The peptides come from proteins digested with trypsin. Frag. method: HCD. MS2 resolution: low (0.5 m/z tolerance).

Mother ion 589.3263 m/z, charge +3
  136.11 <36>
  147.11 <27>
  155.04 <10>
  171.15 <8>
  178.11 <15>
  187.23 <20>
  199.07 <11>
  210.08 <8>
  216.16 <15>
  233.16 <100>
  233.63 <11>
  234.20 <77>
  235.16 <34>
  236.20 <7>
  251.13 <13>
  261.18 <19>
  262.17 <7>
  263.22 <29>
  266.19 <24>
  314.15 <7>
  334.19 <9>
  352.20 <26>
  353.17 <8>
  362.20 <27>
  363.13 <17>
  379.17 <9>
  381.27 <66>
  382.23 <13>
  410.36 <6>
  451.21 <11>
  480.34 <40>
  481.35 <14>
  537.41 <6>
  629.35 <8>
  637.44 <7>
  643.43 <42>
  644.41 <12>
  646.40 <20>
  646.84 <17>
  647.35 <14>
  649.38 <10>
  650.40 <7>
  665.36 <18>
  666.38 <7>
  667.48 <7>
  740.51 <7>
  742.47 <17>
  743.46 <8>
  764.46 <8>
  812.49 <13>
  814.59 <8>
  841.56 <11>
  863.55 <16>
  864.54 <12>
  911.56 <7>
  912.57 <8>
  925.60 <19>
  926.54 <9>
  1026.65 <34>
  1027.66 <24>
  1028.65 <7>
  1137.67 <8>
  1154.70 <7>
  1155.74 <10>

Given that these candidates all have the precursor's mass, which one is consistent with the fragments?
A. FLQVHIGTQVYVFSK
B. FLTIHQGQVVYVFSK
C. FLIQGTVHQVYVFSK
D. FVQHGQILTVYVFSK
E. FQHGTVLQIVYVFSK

Choice B, FLTIHQGQVVYVFSK.

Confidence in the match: 99%
Labelled peaks: 136.11 [Y immonium]; 147.11 [y1]; 216.16 [y2-H2O]; 233.16 [a2]; 234.20 [y2]; 261.18 [b2]; 334.19 [a3]; 362.20 [b3]; 381.27 [y3]; 382.23 [y3 13C]; 480.34 [y4]; 481.35 [y4 13C]; 637.44 [y11-H2O++]; 643.43 [y5]; 644.41 [y5 13C]; 646.40 [y11++]; 740.51 [b6]; 742.47 [y6]; 743.46 [y6 13C]; 841.56 [y7]; 925.60 [b8]; 926.54 [b8 13C]; 1026.65 [y9]; 1027.66 [y9 13C]; 1137.67 [y10-NH3]; 1154.70 [y10]